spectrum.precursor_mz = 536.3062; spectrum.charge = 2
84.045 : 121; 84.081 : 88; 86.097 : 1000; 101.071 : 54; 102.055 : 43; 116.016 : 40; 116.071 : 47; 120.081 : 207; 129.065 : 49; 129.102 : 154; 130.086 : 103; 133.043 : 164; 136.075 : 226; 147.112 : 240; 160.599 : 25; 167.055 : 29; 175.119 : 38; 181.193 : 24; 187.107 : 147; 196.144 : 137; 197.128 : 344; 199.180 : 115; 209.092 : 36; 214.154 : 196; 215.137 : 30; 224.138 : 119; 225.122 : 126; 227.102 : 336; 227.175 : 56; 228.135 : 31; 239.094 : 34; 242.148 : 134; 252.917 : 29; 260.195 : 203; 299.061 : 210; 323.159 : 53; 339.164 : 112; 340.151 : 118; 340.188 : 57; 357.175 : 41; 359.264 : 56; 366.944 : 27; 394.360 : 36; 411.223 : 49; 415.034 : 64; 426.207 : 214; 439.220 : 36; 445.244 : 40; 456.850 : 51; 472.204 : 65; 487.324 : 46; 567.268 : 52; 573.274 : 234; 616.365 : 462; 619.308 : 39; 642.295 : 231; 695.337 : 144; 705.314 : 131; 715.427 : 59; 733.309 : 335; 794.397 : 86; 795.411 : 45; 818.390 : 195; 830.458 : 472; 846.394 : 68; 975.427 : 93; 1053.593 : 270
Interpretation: QIDVEQVLK, confident
Mods: none | Mass error: +0.6 ppm | Bonds covered: 7 of 8 | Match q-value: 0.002 | Precursor neutral mass: 1070.598 Da
Identified fragments:
84.045 → imm(E-H2O)
84.081 → imm(K-NH3)
86.097 → imm(L/I)
101.071 → a1
102.055 → imm(E)
129.102 → y1-H2O
130.086 → y1-NH3
147.112 → y1
214.154 → a2
224.138 → b2-H2O
225.122 → b2-NH3
228.135 → QV internal
242.148 → b2
260.195 → y2
339.164 → b3-H2O
340.151 → b3-NH3
357.175 → b3
359.264 → y3
439.220 → b4-NH3
472.204 → DVEQ internal
487.324 → y4
567.268 → b5-H2O
616.365 → y5
695.337 → b6-H2O
715.427 → y6
794.397 → b7-H2O
830.458 → y7

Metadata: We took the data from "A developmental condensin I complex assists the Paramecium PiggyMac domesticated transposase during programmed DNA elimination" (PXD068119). The sample comes from Paramecium tetraurelia. Protease for the digest: trypsin. Source instrument: timsTOF Pro 2.